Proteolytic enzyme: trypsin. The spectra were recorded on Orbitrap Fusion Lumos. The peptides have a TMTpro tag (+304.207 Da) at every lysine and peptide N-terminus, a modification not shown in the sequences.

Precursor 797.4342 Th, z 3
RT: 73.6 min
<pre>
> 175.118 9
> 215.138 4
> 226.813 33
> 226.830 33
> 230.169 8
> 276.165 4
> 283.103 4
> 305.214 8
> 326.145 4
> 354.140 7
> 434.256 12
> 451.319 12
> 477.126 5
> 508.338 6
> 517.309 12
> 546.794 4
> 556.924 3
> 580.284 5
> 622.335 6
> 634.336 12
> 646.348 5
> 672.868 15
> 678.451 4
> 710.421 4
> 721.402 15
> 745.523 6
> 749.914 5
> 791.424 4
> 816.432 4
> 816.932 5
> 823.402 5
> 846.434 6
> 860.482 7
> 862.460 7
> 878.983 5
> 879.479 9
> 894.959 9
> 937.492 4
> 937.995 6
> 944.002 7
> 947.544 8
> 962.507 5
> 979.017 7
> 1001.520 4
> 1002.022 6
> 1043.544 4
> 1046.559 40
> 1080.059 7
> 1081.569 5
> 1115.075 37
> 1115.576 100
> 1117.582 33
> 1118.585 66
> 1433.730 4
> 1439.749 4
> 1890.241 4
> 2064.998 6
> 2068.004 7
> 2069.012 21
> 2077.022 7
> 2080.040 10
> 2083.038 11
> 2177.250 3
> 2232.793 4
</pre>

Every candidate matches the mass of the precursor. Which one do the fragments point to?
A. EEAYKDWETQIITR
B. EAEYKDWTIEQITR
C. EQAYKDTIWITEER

The answer is B. b and y ions that find a matching peak: 10 for A, 14 for B and 4 for C.

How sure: 99%
Explained peaks: 175.118 (y1) | 276.165 (y2) | 305.214 (intact tag) | 434.256 (b1) | 517.309 (y4) | 634.336 (b3) | 646.348 (y5) | 672.868 (b6^2+) | 791.424 (parent-18^3+) | 816.432 (b8^2+) | 816.932 (b8^2+ M+1) | 860.482 (y7) | 878.983 (y11^2+) | 879.479 (y11^2+ M+1) | 937.492 (b10^2+) | 937.995 (b10^2+ M+1) | 979.017 (y13^2+) | 1001.520 (b11^2+) | 1002.022 (b11^2+ M+1) | 1046.559 (y8)